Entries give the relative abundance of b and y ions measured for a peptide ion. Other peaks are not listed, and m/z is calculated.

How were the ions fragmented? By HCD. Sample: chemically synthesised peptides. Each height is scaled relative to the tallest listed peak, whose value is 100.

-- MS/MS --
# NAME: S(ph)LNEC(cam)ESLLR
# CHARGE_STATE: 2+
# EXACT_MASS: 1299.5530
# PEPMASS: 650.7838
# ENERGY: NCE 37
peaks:
[175.119,46] y1
[281.090,4] b2
[288.203,22] y2
[389.200,3] y6^2+
[395.133,3] b3
[401.287,15] y3
[488.319,47] y4
[617.362,46] y5
[777.392,90] y6
[906.435,100] y7
[1020.478,48] y8
[1133.562,5] y9

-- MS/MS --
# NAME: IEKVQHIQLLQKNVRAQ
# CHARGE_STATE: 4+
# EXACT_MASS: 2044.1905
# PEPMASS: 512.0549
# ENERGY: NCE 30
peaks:
[147.076,13] y1
[218.114,3] y2
[243.134,30] b2
[294.167,2] y5^2+
[357.221,4] y9^3+
[358.214,11] y6^2+
[368.211,9] b6^2+
[371.229,1] b3
[374.215,12] y3
[422.243,4] y7^2+
[424.753,6] b7^2+
[437.602,2] y11^3+
[470.297,3] b4
[473.283,23] y4
[478.785,5] y8^2+
[483.288,8] y12^3+
[488.782,14] b8^2+
[524.979,1] b13^3+
[525.974,3] y13^3+
[535.327,9] y9^2+
[545.324,22] b9^2+
[558.997,17] y14^3+
[587.326,56] y5
[598.356,1] b5
[599.357,19] y10^2+
[601.695,100] y15^3+
[601.866,9] b10^2+
[644.709,73] y16^3+
[655.899,18] y11^2+
[665.896,6] b11^2+
[715.421,22] y6
[724.428,17] y12^2+
[729.943,2] b12^2+
[735.415,9] b6
[788.458,8] y13^2+
[837.992,11] y14^2+
[843.480,12] y7
[848.499,2] b7
[956.564,3] y8
[976.557,2] b8
[1069.648,1] y9
[1089.641,3] b9
[1197.706,1] y10
[1202.726,2] b10

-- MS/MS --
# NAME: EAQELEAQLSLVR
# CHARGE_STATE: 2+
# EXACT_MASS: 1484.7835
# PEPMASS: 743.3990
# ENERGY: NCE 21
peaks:
[175.119,29] y1
[201.087,4] b2
[274.187,24] y2
[329.146,21] b3
[387.271,34] y3
[458.188,29] b4
[474.303,58] y4
[514.809,1] y9^2+
[571.272,35] b5
[579.330,2] y10^2+
[587.388,36] y5
[643.359,34] y11^2+
[678.878,4] y12^2+
[700.315,25] b6
[715.446,41] y6
[771.352,14] b7
[786.483,77] y7
[899.411,12] b8
[915.526,100] y8
[1012.495,18] b9
[1028.610,44] y9
[1099.527,9] b10
[1157.652,31] y10
[1212.611,2] b11
[1285.711,3] y11
[1311.679,6] b12

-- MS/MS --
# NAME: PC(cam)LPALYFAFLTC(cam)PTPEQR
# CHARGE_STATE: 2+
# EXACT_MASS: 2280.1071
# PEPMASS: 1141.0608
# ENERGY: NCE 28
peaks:
[175.119,9] y1
[258.091,85] b2
[303.178,9] y2
[371.175,100] b3
[468.228,5] b4
[529.273,33] y4
[539.265,29] b5
[630.321,3] y5
[652.349,46] b6
[727.373,54] y6
[815.412,32] b7
[887.404,45] y7
[955.977,23] y16^2+
[962.480,18] b8
[988.452,61] y8
[1012.519,14] y17^2+
[1033.518,20] b9
[1101.536,41] y9
[1180.586,17] b10
[1248.604,49] y10
[1293.670,10] b11
[1319.641,41] y11
[1394.718,6] b12
[1466.710,44] y12
[1554.748,4] b13
[1629.773,26] y13
[1742.857,4] y14
[1910.947,21] y16

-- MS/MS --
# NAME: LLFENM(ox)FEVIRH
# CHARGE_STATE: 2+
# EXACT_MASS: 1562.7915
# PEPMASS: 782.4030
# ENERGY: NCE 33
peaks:
[156.077,62] y1
[227.175,100] b2
[312.178,65] y2
[374.244,15] b3
[400.724,2] y6^2+
[425.262,39] y3
[474.242,4] y7^2+
[503.286,6] b4
[524.330,45] y4
[531.263,19] y8^2+
[595.785,9] y9^2+
[617.329,2] b5
[653.373,44] y5
[669.319,38] y10^2+
[725.861,11] y11^2+
[764.365,4] b6
[800.441,63] y6
[947.477,18] y7
[1061.520,33] y8
[1190.562,31] y9
[1337.631,27] y10
[1408.729,4] b11

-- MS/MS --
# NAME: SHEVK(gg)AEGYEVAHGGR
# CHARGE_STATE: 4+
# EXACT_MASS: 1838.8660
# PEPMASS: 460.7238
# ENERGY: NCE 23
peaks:
[175.119,2] y1
[213.614,4] y4^2+
[225.098,17] b2
[249.133,2] y5^2+
[289.162,9] y3
[298.667,5] y6^2+
[348.177,32] b5^2+
[354.141,10] b3
[363.188,8] y7^2+
[382.516,2] y11^3+
[383.696,21] b6^2+
[426.221,10] y4
[444.720,14] y8^2+
[448.217,26] b7^2+
[453.209,22] b4
[463.229,16] y12^3+
[473.230,100] y9^2+
[476.728,2] b8^2+
[496.251,4] y13^3+
[497.258,12] y5
[517.911,2] b13^3+
[537.752,63] y10^2+
[539.266,10] y14^3+
[558.259,2] b9^2+
[573.270,64] y11^2+
[596.326,7] y6
[622.781,3] b10^2+
[672.315,3] b11^2+
[695.347,7] b5
[725.369,4] y7
[766.384,3] b6
[945.454,1] y9

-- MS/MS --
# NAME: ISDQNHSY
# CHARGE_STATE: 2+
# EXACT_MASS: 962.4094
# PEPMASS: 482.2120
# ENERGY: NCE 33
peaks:
[182.081,6] y1
[201.123,18] b2
[269.113,3] y2
[316.150,1] b3
[406.172,27] y3
[520.215,13] y4
[648.274,12] y5
[763.301,30] y6
[850.333,100] y7

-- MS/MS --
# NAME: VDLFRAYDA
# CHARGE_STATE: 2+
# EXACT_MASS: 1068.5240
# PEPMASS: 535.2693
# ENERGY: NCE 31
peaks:
[205.082,19] y2
[215.103,36] b2
[328.187,7] b3
[595.283,20] y5
[631.356,8] b5
[702.393,9] b6
[742.352,58] y6
[855.436,92] y7
[865.457,16] b7
[970.463,100] y8
[980.484,12] b8

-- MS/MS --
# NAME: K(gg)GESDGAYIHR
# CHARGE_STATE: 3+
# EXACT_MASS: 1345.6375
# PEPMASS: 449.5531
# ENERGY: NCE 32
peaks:
[156.593,8] y2^2+
[175.119,41] y1
[213.135,12] y3^2+
[294.666,34] y4^2+
[300.167,5] b2
[312.178,86] y2
[316.138,3] b5^2+
[330.185,10] y5^2+
[344.648,2] b6^2+
[358.696,12] y6^2+
[416.209,5] y7^2+
[425.262,100] y3
[429.209,10] b3
[459.725,8] y8^2+
[516.241,5] b4
[524.246,5] y9^2+
[552.757,11] y10^2+
[588.325,98] y4
[631.268,21] b5
[659.362,16] y5
[688.290,30] b6
[716.384,28] y6
[759.327,26] b7
[831.411,10] y7
[918.443,12] y8
[922.390,9] b8
[1104.507,7] y10

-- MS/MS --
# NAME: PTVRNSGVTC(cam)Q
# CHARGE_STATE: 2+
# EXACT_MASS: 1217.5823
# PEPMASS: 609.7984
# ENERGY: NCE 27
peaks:
[147.076,40] y1
[199.108,7] b2
[307.107,72] y2
[356.690,2] b7^2+
[406.225,6] b8^2+
[408.155,44] y3
[454.277,3] b4
[456.749,13] b9^2+
[507.223,2] y4
[536.764,19] b10^2+
[564.245,3] y5
[568.320,5] b5
[651.277,2] y6
[655.352,8] b6
[712.374,11] b7
[765.320,1] y7
[811.442,100] b8
[912.490,76] b9
[921.421,6] y8
[1020.489,11] y9
[1072.520,38] b10
[1121.537,8] y10

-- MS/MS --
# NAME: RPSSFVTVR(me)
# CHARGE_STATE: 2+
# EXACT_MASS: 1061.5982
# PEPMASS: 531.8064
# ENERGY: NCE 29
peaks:
[189.135,84] y1
[288.203,3] y2
[388.208,5] b7^2+
[453.756,15] y8^2+
[488.319,3] y4
[575.294,3] b5
[674.362,11] b6
[722.420,5] y6
[775.410,25] b7
[809.452,12] y7
[874.478,62] b8
[906.504,100] y8

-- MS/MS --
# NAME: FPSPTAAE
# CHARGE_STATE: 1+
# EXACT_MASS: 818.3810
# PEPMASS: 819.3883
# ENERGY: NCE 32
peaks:
[148.060,9] y1
[219.098,8] y2
[245.128,19] b2
[290.135,10] y3
[332.160,22] b3
[391.182,6] y4
[429.213,7] b4
[488.235,100] y5
[530.261,9] b5
[575.267,11] y6
[601.298,20] b6
[672.335,40] b7